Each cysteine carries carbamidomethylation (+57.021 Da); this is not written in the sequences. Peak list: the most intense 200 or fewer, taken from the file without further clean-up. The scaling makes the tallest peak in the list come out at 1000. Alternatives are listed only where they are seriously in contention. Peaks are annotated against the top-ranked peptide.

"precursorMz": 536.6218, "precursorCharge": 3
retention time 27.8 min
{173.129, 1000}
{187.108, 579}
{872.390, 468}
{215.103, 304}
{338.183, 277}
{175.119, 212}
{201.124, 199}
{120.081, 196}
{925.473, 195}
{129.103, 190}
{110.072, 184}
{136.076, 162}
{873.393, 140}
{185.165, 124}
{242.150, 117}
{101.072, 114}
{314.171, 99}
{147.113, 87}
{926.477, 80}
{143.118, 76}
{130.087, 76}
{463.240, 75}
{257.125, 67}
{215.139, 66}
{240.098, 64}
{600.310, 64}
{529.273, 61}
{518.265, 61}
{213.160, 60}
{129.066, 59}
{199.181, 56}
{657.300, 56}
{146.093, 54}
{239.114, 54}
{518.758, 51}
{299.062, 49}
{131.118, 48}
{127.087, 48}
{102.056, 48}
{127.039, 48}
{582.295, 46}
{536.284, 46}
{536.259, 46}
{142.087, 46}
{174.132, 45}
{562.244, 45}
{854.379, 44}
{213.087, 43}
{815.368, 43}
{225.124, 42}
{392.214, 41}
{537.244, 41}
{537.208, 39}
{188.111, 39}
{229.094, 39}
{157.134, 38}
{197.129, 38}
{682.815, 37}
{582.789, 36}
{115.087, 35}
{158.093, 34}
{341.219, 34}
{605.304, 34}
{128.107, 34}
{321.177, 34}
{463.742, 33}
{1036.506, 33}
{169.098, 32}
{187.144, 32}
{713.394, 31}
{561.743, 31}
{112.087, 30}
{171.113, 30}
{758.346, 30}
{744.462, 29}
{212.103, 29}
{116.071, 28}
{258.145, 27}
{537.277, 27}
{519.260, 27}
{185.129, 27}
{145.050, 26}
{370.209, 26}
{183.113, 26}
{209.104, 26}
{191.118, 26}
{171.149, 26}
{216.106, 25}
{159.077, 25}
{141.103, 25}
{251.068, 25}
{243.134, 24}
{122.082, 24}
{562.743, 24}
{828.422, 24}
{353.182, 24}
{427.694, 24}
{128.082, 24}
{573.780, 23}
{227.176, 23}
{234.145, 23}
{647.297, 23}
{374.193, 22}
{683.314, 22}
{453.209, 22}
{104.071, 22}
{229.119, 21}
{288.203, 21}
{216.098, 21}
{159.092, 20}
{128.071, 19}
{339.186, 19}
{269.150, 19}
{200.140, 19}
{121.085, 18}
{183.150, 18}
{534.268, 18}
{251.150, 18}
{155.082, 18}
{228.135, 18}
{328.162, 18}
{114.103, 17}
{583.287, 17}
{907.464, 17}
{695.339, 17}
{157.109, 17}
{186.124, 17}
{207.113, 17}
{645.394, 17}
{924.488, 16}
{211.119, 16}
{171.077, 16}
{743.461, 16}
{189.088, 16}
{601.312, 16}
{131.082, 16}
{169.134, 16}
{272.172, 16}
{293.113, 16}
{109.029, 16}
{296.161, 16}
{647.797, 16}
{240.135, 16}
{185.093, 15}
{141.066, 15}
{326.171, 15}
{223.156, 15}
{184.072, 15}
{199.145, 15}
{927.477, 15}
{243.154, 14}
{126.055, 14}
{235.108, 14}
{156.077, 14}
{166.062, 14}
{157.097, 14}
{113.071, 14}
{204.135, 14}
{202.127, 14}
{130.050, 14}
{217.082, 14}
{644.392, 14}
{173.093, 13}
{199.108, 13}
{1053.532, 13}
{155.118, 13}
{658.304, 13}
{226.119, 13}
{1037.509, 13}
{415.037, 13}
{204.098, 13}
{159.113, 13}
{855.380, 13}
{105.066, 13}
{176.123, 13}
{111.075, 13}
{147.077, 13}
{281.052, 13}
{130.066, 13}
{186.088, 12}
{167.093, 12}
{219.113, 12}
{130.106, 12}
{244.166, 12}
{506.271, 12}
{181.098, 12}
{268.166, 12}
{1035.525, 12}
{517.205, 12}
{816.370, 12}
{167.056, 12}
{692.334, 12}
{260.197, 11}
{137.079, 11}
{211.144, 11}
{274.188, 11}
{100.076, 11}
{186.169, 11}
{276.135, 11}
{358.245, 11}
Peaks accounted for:
- y1+ +K, 147.11
- y2+ +S, 234.15
- y3+ +S, 321.18
- y4+ +A, 392.21
- y5+ +H, 529.27
- y6+ +A, 600.31
- y7+ +I, 713.39
- y8+ +N[Deamidated], 828.42
- y9+ +P, 925.47
- y9++, 463.24
- y10+ +Q, 1053.53
- b2+ +DV, 215.10
- b3+ +V, 314.17
- y1-H2O+, 129.10
- y1-NH3+, 130.09
- y6-H2O+, 582.30
- y9-H2O+, 907.46
- y10-H2O+, 1035.53
- y10-NH3+, 1036.51
- y10-H2O++, 518.27
- y10-NH3++, 518.76
- b3-H2O+, 296.16
- a2+, 187.11
- int(PN[Deamidated]I), 326.17
- int(VLQ), 341.22
- int(LQQ), 370.21
- int(PN[Deamidated]IAH), 534.27
- int(PN[Deamidated]IAHA), 605.30
- Q immonium, 101.07
- H immonium, 110.07
- H immonium M+1, 111.08
- a2+ M+1, 188.11
- b2+ M+1, 216.11
- y9++ M+1, 463.74
- y10-NH3++ M+1, 519.26
- y6+ M+1, 601.31
- y9+ M+1, 926.48
- y9+ M+2, 927.48
- y10-NH3+ M+1, 1037.51
Proposed sequence: DVVLQQPN[Deamidated]IAHASSK
Estimated probability: 0.99
PTMs: deamidation on N8 | Monoisotopic mass: 1606.8315 Da | Precursor mass error: +7.5 ppm | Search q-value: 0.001 | Neutral mass: 1606.844 Da | Residues the ladder does not order: D1-V2, L4-Q5

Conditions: Palaeoproteomic analysis of the ground layer of canvas paintings from the Danish Golden Age, to identify the protein-based materials used. Samples from ten paintings were digested and measured by LC-MS/MS alongside laboratory blanks, and the data were also processed with a metabolomics workflow. Canvas samples extracted in GuHCl/TCEP/CAA/Tris at 80°C, LysC then trypsin digestion, C18 stage-tip cleanup; nanoLC C18 77 min gradient, DDA on Q Exactive HF (pilot top12, main top10) or Q Exactive HF-X. Recorded for this sample: material: painting ground layer (canvas). Enzyme used for proteolysis: trypsin. Fragmentation was carried out by HCD, with Q Exactive HF as the instrument.